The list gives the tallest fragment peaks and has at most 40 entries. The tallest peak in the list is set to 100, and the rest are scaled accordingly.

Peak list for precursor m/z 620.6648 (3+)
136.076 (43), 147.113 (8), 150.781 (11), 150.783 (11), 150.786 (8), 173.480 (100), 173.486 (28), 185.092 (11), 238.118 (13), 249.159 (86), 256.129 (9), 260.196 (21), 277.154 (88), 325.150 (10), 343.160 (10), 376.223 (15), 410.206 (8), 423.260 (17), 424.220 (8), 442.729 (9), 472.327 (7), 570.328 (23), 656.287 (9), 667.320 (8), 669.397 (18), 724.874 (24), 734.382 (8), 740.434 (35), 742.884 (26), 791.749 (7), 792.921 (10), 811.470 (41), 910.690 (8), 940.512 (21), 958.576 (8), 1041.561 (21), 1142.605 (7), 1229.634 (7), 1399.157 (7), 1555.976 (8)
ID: YLVPSASTTEAAVFYLK
Estimated confidence: near certain, 99%
Modifications: none; Elemental formula: C88H134N18O26; Share of listed intensity explained: 65%; Backbone bonds with an ion: 13 of 16; Protein: 14-3-3-like protein (erb14, Q7X7A7); Protein positions: 112-128; Protein's organism: Chlamydomonas reinhardtii; Observed mass: 1858.973 Da
Fragment assignments: imm(Y) 136.076; y1+ 147.113; PS internal 185.092; PSA-H2O internal 238.118; a2+ 249.159; PSA internal 256.129; y2+ 260.196; b2+ 277.154; PSAS internal 343.160; b3+ 376.223; VFY internal 410.206; y3+ 423.260; FYL internal 424.220; y4+ 570.328; y5+ 669.397; y6+ 740.434; y14++ 742.884; y7+ 811.470; y8+ 940.512; y9+ 1041.561; y10+ 1142.605; y11+ 1229.634

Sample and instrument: The biological material was derived from Chlamydomonas reinhardtii. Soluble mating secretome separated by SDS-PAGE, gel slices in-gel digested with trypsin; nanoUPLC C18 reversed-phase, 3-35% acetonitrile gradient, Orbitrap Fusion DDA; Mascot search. Sample conditions: material: soluble secretome of mating gametes; extract: SDS-PAGE gel slice, tryptic digest. The protease used was trypsin. Note that the data were acquired on Orbitrap Fusion with HCD fragmentation.